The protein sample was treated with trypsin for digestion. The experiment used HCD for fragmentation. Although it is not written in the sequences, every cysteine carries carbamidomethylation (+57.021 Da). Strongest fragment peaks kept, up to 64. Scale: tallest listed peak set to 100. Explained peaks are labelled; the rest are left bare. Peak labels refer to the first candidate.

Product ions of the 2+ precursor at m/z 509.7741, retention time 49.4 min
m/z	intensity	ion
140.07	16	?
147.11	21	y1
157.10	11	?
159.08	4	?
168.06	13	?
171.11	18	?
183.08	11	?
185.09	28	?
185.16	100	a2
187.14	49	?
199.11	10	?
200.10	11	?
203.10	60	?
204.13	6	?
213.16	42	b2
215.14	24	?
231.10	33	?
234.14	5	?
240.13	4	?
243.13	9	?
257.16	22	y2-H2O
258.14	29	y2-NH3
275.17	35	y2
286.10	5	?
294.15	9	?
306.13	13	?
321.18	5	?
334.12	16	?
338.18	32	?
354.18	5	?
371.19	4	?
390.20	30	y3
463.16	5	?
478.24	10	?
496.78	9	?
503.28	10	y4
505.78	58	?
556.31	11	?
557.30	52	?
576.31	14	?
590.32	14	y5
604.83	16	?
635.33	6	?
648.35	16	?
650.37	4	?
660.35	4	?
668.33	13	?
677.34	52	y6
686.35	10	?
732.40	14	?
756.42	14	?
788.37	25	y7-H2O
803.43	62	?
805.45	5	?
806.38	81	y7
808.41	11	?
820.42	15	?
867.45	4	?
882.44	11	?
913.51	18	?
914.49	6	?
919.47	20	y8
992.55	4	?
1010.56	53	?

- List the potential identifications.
  VLESSIDQK
ID confidence: 0.99
Other contenders: -

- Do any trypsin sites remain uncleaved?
  No missed cleavages.

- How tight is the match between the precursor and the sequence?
  A theoretical m/z of 509.7744 puts the error at -0.6 ppm.

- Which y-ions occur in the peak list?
  y1, y2, y3, y4, y5, y6, y7 and y8.